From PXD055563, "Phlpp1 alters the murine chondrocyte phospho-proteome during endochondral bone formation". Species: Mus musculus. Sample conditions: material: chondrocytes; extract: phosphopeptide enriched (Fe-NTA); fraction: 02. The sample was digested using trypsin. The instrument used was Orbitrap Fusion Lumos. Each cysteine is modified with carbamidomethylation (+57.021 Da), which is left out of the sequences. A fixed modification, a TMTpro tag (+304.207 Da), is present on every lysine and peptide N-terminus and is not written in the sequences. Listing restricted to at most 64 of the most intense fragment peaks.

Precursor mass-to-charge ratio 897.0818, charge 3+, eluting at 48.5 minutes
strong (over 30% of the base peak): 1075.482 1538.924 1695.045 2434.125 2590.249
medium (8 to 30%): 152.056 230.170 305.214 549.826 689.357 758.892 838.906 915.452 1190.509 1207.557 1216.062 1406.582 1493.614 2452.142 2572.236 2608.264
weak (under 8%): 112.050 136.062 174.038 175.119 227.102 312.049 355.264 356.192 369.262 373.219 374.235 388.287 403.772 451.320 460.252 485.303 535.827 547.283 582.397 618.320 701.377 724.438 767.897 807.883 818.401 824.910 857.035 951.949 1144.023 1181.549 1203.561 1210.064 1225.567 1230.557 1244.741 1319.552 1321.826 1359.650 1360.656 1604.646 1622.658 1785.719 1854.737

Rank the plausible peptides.
1) KS[Phospho]YESSEDCPEAASSPTR (near certain)

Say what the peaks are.
175.12 (y1+) | 305.21 (cleaved tag) | 356.19 (y3-NH3+) | 369.26 (b1++) | 373.22 (y3+) | 403.77 (b2-H3PO4++) | 460.25 (y4+) | 485.30 (b3-H3PO4++) | 547.28 (y5+) | 549.83 (b4-H3PO4++) | 618.32 (y6+) | 689.36 (y7+) | 701.38 (b7-H3PO4++) | 758.89 (b8-H3PO4++) | 807.88 (b8++) | 818.40 (y8+) | 838.91 (b9-H3PO4++) | 915.45 (y9+) | 951.95 (b11-H3PO4++) | 1075.48 (y10+) | 1190.51 (y11+) | 1319.55 (y12+) | 1406.58 (y13+) | 1493.61 (y14+) | 1604.65 (y15-H2O+) | 1622.66 (y15+) | 1785.72 (y16+) | 1854.74 (y17-H3PO4+)